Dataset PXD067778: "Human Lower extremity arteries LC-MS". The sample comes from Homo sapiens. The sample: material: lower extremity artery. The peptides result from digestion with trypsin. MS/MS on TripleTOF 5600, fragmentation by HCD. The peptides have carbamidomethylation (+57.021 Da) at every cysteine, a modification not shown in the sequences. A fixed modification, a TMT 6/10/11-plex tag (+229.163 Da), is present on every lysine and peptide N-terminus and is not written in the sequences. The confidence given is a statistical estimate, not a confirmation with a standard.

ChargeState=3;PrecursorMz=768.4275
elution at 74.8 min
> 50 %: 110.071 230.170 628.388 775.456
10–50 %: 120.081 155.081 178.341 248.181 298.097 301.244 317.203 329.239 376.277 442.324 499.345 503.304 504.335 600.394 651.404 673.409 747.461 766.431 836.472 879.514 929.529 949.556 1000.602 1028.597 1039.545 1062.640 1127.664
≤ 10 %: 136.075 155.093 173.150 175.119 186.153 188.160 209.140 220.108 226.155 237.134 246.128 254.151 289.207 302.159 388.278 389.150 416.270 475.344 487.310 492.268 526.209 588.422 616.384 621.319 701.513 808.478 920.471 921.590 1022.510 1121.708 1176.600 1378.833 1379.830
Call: VIGEFPGVVHCLDFQK
Confidence: confident, 99%
Mods: only the fixed ones | Monoisotopic mass: 2302.2550 Da | Error: +2.5 ppm | Share of listed intensity explained: 73% | Bond coverage: 14 of 15 | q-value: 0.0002 | Source protein: Nebulin (NEB, P20929) | Position in protein: 6212-6227 | Taxon: Homo sapiens | Observed mass: 2302.261 Da
Fragment assignments: 110.071 = immonium H | 120.081 = immonium F | 155.081 = internal PG | 209.140 = internal VH-CO | 230.170 = tag ion | 237.134 = internal VH | 254.151 = internal PGV | 298.097 = internal HC | 301.244 = a1 | 329.239 = b1 | 376.277 = y1 | 389.150 = internal CLD | 442.324 = b2 | 487.310 = y2-NH3 | 499.345 = b3 | 504.335 = y2 | 526.209 = internal HCLD | 600.394 = a4 | 621.319 = y14+++ | 628.388 = b4 | 651.404 = y3 | 747.461 = a5 | 766.431 = y4 | 775.456 = b5 | 879.514 = y5 | 929.529 = b7 | 1000.602 = a8 | 1022.510 = y6-NH3 | 1028.597 = b8 | 1039.545 = y6 | 1127.664 = b9 | 1176.600 = y7
Another precursor seems to contribute: SVSIGYLLVK, 2+, precursor 768.99. Ions: 416.270 = b2 | 475.344 = y2 | 503.304 = b3 | 616.384 = b4 | 673.409 = b5 | 701.513 = y4 | 836.472 = b6 | 949.556 = b7 | 1062.640 = b8 | 1121.708 = y8